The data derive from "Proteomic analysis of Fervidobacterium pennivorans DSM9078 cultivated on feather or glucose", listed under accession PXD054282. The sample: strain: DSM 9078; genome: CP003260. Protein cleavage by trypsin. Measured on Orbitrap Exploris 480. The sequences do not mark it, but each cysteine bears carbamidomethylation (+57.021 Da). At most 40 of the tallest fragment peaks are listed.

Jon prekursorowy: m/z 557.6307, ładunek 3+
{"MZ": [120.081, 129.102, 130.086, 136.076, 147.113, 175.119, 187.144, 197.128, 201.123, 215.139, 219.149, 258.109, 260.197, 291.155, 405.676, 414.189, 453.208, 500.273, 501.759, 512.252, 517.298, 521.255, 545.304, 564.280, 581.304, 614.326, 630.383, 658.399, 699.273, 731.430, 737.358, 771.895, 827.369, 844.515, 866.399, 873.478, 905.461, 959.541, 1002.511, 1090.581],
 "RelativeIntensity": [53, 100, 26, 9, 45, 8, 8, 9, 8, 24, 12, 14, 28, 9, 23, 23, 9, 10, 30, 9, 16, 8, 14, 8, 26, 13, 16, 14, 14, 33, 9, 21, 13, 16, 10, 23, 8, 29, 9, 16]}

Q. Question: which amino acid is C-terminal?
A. K (lysine).

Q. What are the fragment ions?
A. {"147.113": "y1 +K", "260.197": "y2 +L", "517.298": "y4 +QE", "630.383": "y5 +I", "731.430": "y6 +T", "844.515": "y7 +I", "959.541": "y8 +D", "1090.581": "y9 +M", "614.326": "y10^2 +H", "771.895": "y13^2 +SVE", "581.304": "b5", "291.155": "b5^2", "827.369": "b7 +MD", "414.189": "b7^2", "521.255": "b9^2 +IT", "129.102": "y1-18", "130.086": "y1-17", "500.273": "y4-17", "564.280": "b5-17", "405.676": "b7-17^2", "512.252": "b9-18^2", "187.144": "int(IT-28)", "197.128": "int(IT-18)", "215.139": "int(IT)", "258.109": "int(QE)", "453.208": "int(SVEH)"}

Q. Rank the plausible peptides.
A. KSVEHMDITIQELK
Confidence: 0.99

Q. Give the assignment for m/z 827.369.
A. Ion: b7. m/z: 827.369. Corresponds to the first 7 residues (KSVEHMD), charge 1+.

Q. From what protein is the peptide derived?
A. Phosphate transport regulator related to PhoU (Ferpe_0820, H9UBP3), residues 129 to 142.

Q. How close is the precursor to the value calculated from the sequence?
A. -0.4 ppm, based on a calculated m/z of 557.6309.

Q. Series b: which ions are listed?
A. b5, b7 and b9.